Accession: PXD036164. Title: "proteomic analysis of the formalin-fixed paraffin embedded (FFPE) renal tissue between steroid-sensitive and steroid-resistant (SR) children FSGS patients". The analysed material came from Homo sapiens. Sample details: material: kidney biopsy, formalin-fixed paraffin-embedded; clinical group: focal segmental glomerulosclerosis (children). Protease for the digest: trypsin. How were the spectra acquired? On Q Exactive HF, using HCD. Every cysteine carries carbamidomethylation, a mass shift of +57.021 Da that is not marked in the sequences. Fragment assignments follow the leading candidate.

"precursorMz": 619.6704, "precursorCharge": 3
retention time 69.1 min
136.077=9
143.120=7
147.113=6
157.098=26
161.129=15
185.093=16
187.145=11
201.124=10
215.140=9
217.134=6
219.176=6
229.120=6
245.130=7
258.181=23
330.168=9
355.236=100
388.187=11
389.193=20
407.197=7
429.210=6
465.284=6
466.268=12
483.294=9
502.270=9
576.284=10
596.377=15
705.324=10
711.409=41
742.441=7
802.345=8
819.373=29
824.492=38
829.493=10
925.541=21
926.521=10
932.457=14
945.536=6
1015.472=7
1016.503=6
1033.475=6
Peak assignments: none
Likeliest peptide: no reliable match